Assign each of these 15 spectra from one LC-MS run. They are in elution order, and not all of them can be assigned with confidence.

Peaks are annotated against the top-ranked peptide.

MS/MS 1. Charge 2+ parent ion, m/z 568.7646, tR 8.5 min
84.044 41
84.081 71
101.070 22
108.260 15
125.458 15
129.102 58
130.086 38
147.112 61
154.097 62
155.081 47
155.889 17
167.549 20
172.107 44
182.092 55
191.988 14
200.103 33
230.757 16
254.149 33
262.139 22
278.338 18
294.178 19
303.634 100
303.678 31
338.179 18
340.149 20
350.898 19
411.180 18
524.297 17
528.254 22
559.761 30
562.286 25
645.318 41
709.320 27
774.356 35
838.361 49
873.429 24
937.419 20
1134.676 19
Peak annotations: 147.11 = y1 +K; 262.14 = y2 +D; 562.29 = y4 +K[Carboxymethyl]N; 709.32 = y5 +M[Oxidation]; 838.36 = y6 +E; 937.42 = y7 +V; 200.10 = b2 +QA; 129.10 = y1-18; 130.09 = y1-17; 645.32 = y5-64; 774.36 = y6-64; 873.43 = y7-64; 182.09 = b2-18; 101.07 = a1; 172.11 = a2; 559.76 = precursor-18^2; 84.04 = E-18 immonium; 84.08 = K-17 immonium
Best hit: QAVEM[Oxidation]K[Carboxymethyl]NDK (75%)

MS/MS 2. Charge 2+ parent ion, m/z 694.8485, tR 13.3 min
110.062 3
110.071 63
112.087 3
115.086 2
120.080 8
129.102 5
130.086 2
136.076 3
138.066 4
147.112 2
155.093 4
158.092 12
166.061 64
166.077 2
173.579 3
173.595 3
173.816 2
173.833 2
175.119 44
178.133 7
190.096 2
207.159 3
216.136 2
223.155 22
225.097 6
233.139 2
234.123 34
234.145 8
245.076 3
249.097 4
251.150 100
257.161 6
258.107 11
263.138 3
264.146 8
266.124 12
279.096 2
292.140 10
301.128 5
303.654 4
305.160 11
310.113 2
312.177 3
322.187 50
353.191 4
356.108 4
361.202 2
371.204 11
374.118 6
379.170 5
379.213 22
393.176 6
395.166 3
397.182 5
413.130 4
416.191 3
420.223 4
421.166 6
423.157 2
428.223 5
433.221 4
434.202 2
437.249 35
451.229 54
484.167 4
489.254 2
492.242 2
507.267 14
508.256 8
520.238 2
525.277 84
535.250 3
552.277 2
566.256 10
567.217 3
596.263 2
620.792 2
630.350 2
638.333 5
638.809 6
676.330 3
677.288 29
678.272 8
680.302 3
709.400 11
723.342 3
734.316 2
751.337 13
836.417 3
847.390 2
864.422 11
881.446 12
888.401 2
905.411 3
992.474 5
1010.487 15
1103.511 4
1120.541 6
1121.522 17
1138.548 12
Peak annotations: 147.11 = y1 +K; 234.15 = y2 +S; 371.20 = y3 +H; 428.22 = y4 +G; 525.28 = y5 +P; 709.40 = y7 +AL; 881.45 = y9 +GD; 1010.49 = y10 +E; 1138.55 = y11 +Q; 251.15 = b2 +IH; 379.21 = b3 +Q; 508.26 = b4 +E; 680.30 = b6 +GD; 751.34 = b7 +A; 864.42 = b8 +L; 129.10 = y1-18; 130.09 = y1-17; 216.14 = y2-18; 353.19 = y3-18; 507.27 = y5-18; 992.47 = y10-18; 1120.54 = y11-18; 1121.52 = y11-17; 233.14 = b2-18; 361.20 = b3-18; 734.32 = b7-17; 847.39 = b8-17; 223.16 = a2; 723.34 = a7; 225.10 = int(HS); 258.11 = int(QE); 266.12 = int(HQ); 292.14 = int(PGH); 379.17 = int(PGHS); 395.17 = int(HQE); 110.07 = H immonium
Best hit: IHQEGDALPGHSK (99%)
Modifications: none

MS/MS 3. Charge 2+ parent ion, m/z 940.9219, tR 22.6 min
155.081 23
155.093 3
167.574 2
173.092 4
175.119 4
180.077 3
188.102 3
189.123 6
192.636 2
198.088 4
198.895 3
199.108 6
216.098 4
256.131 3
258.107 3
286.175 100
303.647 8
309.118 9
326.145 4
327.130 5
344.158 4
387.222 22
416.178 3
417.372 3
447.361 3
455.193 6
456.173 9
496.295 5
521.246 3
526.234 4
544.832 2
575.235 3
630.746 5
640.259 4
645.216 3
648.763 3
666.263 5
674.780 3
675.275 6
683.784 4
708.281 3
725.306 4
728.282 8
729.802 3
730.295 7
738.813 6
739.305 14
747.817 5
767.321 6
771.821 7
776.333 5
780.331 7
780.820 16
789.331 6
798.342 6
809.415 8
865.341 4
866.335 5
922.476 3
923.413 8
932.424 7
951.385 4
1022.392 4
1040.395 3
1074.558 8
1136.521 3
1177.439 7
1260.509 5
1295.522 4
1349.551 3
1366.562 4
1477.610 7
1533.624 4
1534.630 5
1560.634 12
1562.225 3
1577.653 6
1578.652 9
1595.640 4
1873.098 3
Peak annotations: 189.12 = y2 +GI; 286.18 = y3 +P; 387.22 = y4 +T; 216.10 = b2 +QS; 344.16 = b3 +Q; 1295.52 = b12; 1366.56 = b13 +A; 683.78 = b13^2; 747.82 = b14^2 +Q; 1595.64 = b15 +T; 798.34 = b15^2; 198.09 = b2-18; 326.15 = b3-18; 327.13 = b3-17; 455.19 = b4-18; 456.17 = b4-17; 526.23 = b5-18; 728.28 = b7-18; 865.34 = b8-18; 866.34 = b8-17; 1040.40 = b10-17; 1177.44 = b11-17; 1349.55 = b13-17; 674.78 = b13-18^2; 675.28 = b13-17^2; 1477.61 = b14-17; 738.81 = b14-18^2; 739.31 = b14-17^2; 1577.65 = b15-18; 1578.65 = b15-17; 789.33 = b15-18^2; 188.10 = a2; 932.42 = precursor-17^2; 155.08 = int(PG); 173.09 = int(TA); 199.11 = int(TP); 256.13 = int(TPG); 258.11 = int(QE); 416.18 = int(SQEA)
Best hit: QSQEASN[Deamidated]HSSHTAQTPGI (55%)

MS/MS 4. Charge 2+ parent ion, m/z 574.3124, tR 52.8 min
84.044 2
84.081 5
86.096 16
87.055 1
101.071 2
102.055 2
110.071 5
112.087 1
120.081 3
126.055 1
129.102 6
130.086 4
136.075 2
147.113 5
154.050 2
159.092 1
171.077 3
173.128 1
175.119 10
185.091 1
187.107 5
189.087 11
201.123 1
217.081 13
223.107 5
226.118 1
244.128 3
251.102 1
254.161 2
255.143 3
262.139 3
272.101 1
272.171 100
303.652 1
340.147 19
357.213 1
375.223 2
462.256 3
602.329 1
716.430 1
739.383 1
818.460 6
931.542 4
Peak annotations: 147.11 = y1 +K; 262.14 = y2 +D; 375.22 = y3 +L; 462.26 = y4 +S; 818.46 = y7 +GK[Carboxymethyl]L; 931.54 = y8 +L; 217.08 = b2 +SE; 129.10 = y1-18; 130.09 = y1-17; 244.13 = y2-18; 357.21 = y3-18; 189.09 = a2; 84.04 = E-18 immonium; 84.08 = K-17 immonium; 86.10 = L/I immonium; 102.06 = E immonium
Best hit: SELGK[Carboxymethyl]LSLDK (70%)

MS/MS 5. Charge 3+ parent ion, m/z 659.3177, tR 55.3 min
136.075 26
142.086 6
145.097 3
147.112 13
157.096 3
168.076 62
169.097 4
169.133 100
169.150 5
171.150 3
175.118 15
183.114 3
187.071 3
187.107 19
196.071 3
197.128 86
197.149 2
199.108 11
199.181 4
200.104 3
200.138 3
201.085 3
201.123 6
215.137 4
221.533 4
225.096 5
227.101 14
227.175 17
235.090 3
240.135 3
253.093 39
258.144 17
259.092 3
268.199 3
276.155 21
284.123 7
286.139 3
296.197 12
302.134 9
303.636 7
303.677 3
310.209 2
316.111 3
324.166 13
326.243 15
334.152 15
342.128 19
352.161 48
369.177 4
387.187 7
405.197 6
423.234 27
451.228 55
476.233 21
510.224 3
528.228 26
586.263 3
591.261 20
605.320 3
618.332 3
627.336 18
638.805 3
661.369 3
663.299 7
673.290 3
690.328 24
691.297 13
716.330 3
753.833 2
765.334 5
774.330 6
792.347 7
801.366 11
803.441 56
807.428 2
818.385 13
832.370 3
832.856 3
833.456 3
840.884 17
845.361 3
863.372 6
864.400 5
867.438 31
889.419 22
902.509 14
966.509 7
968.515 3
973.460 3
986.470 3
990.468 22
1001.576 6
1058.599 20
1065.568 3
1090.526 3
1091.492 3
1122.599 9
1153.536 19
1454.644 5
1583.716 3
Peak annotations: 147.11 = y1 +K; 276.16 = y2 +E; 405.20 = y3 +E; 476.23 = y4 +A; 591.26 = y5 +D; 690.33 = y6 +V; 818.39 = y7 +Q; 889.42 = y8 +A; 990.47 = y9 +T; 1153.54 = y10 +Y; 1454.64 = y12 +DK[Carboxymethyl]; 1583.72 = y13 +E; 792.35 = y13^2; 840.88 = y14^2 +P; 197.13 = b2 +VP; 296.20 = b3 +V; 986.47 = b8; 258.14 = y2-18; 387.19 = y3-18; 801.37 = y7-17; 832.37 = y14-17^2; 169.13 = a2; 268.20 = a3; 286.14 = int(VDA); 316.11 = int(DAE); 342.13 = int(PED); 528.23 = int(PEDK[Carboxymethyl]); 136.08 = Y immonium
Best hit: VPVPEDK[Carboxymethyl]YTAQVDAEEK (75%)

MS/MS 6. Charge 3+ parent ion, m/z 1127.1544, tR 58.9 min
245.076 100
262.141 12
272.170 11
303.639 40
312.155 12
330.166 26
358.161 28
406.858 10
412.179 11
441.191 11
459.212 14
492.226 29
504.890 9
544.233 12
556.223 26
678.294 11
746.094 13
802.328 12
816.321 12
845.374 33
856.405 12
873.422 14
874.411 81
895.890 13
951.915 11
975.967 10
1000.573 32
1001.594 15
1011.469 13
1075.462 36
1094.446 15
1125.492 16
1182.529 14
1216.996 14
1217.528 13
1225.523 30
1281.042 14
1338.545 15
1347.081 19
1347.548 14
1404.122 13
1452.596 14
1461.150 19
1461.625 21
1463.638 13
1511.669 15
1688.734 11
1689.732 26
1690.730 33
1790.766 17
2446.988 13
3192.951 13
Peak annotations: 262.14 = y2 +N[Deamidated]K; 492.23 = y4 +TE; 678.29 = y6 +AD; 874.41 = y8 +PV; 1011.47 = y9 +H; 1463.64 = y13; 1689.73 = y15 +PE; 845.37 = y15^2; 1790.77 = y16 +T; 895.89 = y16^2; 1075.46 = y19^2 +TEE; 1225.52 = y22^2 +SNV; 1347.08 = y24^2 +DQ; 1461.15 = y26^2 +DL; 1511.67 = y27^2 +T; 245.08 = b2 +DE; 358.16 = b3 +L; 459.21 = b4 +T; 1690.73 = b15; 856.41 = y8-18; 951.92 = y17-17^2; 1217.00 = y22-17^2; 1281.04 = y23-17^2; 1338.55 = y24-17^2; 1452.60 = y26-17^2; 441.19 = b4-18; 556.22 = b5-18; 330.17 = a3
Best hit: DELTDLDQSNVTEETPEGEEHHPVADTEN[Deamidated]K (90%)
Modifications: deamidation on N29

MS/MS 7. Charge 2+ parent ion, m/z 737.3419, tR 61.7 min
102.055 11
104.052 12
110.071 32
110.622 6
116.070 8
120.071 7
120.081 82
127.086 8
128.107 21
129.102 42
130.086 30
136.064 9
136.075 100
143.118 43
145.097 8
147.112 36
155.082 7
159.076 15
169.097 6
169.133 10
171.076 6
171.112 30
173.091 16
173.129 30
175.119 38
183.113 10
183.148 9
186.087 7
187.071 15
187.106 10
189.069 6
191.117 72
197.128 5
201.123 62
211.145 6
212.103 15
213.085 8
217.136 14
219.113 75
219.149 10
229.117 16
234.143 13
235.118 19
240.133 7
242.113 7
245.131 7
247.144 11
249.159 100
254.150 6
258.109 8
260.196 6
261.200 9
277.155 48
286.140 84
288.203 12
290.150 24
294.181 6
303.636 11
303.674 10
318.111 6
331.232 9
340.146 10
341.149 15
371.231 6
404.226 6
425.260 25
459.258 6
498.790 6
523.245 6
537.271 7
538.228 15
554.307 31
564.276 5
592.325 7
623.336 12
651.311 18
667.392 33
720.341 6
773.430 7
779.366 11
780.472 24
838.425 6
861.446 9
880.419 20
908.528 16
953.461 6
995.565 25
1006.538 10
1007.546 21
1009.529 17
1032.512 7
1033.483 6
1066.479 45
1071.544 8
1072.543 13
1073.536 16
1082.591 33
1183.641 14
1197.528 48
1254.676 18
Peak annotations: no ion series assigned
Best hit: no confident match

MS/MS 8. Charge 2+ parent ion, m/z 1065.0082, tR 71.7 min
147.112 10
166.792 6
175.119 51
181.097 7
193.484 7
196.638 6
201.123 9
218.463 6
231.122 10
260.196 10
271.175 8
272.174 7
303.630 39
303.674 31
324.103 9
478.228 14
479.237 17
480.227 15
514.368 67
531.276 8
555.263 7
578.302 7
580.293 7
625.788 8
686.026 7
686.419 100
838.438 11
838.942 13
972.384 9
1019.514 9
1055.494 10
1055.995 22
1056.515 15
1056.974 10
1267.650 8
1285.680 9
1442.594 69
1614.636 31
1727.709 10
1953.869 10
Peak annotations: 175.12 = y1 +R; 514.37 = y4 +LLL; 686.42 = y6 +GD; 1285.68 = y11; 838.44 = y14^2 +SFR; 324.10 = b2 +YC[Carbamidomethyl]; 972.38 = b7; 1442.59 = b11; 1614.64 = b13 +GD; 1727.71 = b14 +L; 1953.87 = b16 +LL; 271.18 = y2-17; 1267.65 = y11-18; 1055.49 = precursor-18^2; 1056.00 = precursor-17^2; 838.94 = y14^2 iso1
Best hit: YC[Carbamidomethyl]ESFREQQVDGDLLLR via the M+1 peak (99%)
Modifications: carbamidomethylation on C2

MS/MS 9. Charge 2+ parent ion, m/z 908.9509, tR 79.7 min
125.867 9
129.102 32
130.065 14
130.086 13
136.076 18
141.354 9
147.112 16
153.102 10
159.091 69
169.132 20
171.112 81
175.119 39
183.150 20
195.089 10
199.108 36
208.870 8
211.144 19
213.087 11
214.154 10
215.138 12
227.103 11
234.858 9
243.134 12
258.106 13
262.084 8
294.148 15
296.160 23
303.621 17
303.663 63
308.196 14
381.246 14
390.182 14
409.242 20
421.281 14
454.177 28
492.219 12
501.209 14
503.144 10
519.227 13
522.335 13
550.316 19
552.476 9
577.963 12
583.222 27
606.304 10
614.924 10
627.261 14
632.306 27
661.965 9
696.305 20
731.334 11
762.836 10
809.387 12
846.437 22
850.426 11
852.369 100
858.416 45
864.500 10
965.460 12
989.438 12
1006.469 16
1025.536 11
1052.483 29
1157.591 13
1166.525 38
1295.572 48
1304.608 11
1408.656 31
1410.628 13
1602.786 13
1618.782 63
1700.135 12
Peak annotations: 175.12 = y1 +R; 627.26 = y4 +C[Carbamidomethyl]YQ[Deamidated]; 852.37 = y6 +PQ; 965.46 = y7 +L; 1052.48 = y8 +S; 1166.53 = y9 +N; 1295.57 = y10 +E; 1408.66 = y11 +L; 1618.78 = y13 +PL; 858.42 = y14^2 +P; 199.11 = b2 +TP; 296.16 = b3 +P; 409.24 = b4 +L; 522.34 = b5 +L; 171.11 = a2; 183.15 = int(PL-28); 211.14 = int(PL); 215.14 = int(LE-28); 243.13 = int(LE); 308.20 = int(PPL); 421.28 = int(PPLL); 136.08 = Y immonium
Best hit: TPPLLENSLPQC[Carbamidomethyl]YQ[Deamidated]R (90%); alternatively TPPLLENSLPQ[Deamidated]C[Carbamidomethyl]YQR (5%)
Positional isomers that this scan does not fully resolve.
Modifications: carbamidomethylation on C12 and deamidation on Q14

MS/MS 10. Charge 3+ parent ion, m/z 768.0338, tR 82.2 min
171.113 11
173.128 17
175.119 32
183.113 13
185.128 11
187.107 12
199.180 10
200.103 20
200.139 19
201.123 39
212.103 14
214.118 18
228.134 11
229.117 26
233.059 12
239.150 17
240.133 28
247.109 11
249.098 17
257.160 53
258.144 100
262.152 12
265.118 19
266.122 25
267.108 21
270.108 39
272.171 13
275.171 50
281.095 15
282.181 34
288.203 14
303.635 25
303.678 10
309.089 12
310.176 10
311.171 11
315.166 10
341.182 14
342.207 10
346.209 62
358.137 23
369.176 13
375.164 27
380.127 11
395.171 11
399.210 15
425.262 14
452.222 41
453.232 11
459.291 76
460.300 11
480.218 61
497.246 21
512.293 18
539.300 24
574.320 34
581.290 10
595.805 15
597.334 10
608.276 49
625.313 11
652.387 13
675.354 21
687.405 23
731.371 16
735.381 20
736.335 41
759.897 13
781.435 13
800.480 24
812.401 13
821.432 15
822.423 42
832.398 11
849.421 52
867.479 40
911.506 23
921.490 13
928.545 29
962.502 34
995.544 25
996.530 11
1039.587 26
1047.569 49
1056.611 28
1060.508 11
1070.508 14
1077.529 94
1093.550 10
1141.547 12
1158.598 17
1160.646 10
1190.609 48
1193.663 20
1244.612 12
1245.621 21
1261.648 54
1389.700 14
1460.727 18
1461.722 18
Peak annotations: 175.12 = y1 +R; 288.20 = y2 +I; 425.26 = y3 +H; 539.30 = y4 +N; 652.39 = y5 +I; 867.48 = y7 +SQ; 995.54 = y8 +Q; 1158.60 = y9 +Y; 1245.62 = y10 +S; 1460.73 = y13 +GGT; 812.40 = y14^2 +Y; 201.12 = b2 +LS; 183.11 = b2-18; 282.18 = b3-18; 173.13 = a2; 1461.72 = y13 iso1
Best hit: LSVAC[Carbamidomethyl]FYGGTSYQSQINHIR via the M+1 peak (75%)

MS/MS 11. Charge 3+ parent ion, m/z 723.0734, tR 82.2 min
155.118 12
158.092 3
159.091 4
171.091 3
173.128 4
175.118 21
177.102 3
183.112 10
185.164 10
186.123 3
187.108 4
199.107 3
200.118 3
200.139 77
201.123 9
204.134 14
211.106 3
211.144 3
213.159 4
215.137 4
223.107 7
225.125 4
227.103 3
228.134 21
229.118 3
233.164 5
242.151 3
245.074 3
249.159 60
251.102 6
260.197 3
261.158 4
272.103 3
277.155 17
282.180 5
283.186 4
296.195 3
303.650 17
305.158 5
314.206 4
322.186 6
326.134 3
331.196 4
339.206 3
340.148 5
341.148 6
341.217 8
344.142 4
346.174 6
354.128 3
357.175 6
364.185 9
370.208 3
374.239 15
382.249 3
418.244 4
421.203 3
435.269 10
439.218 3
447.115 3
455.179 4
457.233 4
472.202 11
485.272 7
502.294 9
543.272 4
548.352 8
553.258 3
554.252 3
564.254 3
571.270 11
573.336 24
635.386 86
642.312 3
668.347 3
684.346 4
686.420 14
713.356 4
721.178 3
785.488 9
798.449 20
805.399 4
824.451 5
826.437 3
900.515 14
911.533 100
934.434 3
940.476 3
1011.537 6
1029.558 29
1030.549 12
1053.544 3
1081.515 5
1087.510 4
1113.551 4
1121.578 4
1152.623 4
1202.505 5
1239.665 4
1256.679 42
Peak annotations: no ion series assigned
Best hit: unknown

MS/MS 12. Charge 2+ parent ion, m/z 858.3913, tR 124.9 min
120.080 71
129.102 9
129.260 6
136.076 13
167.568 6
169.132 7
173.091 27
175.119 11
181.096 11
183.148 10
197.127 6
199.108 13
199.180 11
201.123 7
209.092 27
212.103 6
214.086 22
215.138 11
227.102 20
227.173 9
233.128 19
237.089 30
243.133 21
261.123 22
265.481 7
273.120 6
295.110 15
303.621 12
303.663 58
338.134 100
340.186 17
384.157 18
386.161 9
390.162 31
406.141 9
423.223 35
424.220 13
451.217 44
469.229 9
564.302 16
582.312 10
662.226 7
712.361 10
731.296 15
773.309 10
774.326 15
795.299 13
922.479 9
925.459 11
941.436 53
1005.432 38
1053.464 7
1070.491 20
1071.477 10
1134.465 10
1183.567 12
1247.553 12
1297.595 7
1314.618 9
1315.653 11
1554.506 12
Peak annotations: 237.09 = y2 +M[Oxidation]A; 384.16 = y3 +F; 795.30 = y6 +PYE[Cation:Na]; 1005.43 = y8 +PI; 1134.47 = y9 +E; 1247.55 = y10 +L; 227.10 = b2 +EP; 469.23 = b4 +EL; 582.31 = b5 +L; 173.09 = y2-64; 731.30 = y6-64; 941.44 = y8-64; 1183.57 = y10-64; 209.09 = b2-18; 338.13 = b3-18; 451.22 = b4-18; 564.30 = b5-18; 1314.62 = b11-18; 199.11 = a2; 199.18 = int(LL-28); 215.14 = int(EL-28); 227.17 = int(LL); 233.13 = int(PY-28); 243.13 = int(EL); 261.12 = int(PY); 295.11 = int(FM[Oxidation]); 340.19 = int(PEL); 120.08 = F immonium; 136.08 = Y immonium
Best hit: EPELLEPIPYEFM[Oxidation]A with a sodium ion in place of a proton (+21.982 Da); the site is not settled (90%)

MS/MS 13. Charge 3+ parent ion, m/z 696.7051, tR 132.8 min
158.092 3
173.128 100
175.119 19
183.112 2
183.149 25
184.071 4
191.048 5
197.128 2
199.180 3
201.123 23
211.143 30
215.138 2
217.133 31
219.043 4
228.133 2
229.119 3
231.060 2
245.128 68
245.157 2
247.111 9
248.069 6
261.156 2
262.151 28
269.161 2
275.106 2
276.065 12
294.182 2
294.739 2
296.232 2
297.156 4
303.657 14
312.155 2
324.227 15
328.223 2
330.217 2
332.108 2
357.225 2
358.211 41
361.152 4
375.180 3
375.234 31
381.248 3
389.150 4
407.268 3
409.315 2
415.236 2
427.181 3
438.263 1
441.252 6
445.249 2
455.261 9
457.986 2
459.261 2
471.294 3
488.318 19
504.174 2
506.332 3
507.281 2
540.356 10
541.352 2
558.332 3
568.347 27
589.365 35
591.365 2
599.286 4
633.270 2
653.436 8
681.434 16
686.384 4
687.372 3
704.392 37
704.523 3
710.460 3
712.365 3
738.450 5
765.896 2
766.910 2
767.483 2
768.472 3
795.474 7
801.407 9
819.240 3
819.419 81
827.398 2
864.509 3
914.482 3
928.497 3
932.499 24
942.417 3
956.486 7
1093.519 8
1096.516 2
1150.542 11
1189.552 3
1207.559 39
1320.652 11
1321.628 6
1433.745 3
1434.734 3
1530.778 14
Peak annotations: no ion series assigned
Best hit: not identified

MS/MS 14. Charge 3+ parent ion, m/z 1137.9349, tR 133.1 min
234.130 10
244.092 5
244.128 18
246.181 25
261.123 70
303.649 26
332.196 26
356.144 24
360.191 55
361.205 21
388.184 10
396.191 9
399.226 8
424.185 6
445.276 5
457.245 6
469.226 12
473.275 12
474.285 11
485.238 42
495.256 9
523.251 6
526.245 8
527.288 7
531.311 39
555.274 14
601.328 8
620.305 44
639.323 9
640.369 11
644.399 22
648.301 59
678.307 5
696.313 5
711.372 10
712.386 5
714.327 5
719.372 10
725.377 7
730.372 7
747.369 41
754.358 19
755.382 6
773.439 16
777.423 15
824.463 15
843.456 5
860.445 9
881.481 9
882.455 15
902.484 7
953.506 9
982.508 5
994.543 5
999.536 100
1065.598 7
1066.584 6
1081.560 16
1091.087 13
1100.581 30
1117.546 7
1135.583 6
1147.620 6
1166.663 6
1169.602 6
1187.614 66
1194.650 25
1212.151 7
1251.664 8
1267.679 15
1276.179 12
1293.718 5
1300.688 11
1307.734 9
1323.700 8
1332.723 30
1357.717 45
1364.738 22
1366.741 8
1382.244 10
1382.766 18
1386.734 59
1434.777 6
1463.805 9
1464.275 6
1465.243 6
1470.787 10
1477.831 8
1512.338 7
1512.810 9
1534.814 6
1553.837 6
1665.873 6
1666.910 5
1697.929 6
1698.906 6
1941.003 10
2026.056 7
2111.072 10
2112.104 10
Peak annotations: no ion series assigned
Best hit: no reliable match

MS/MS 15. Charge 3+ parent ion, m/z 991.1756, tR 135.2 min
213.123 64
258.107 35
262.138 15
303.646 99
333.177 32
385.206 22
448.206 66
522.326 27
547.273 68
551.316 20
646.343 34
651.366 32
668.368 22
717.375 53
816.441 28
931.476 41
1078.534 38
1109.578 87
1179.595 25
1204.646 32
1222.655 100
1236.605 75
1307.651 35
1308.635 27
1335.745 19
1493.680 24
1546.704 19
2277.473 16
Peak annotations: 262.14 = y2 +DK; 333.18 = y3 +A; 448.21 = y4 +D; 547.27 = y5 +V; 646.34 = y6 +V; 717.38 = y7 +A; 816.44 = y8 +V; 931.48 = y9 +D; 1078.53 = y10 +F; 1179.60 = y11 +T; 1236.61 = y12 +G; 1307.65 = y13 +A; 1308.64 = y26-17^2; 1204.65 = b24-17^2; 258.11 = int(AGE); 385.21 = int(DVAV)
Best hit: LKPALETLDELLAAGEAGTFDVAVVDADK (90%)
Modifications: none

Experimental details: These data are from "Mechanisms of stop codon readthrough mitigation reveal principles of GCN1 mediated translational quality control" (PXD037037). Organisms in this study: Caenorhabditis elegans and Homo sapiens. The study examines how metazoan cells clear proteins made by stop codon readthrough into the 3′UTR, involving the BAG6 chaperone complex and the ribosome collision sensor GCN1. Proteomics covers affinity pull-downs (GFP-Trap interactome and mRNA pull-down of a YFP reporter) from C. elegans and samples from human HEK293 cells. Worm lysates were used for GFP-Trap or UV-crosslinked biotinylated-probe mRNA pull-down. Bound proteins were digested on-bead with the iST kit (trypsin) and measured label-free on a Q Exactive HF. Protein cleavage by trypsin. Fragmentation was carried out by HCD, with Q Exactive HF as the instrument.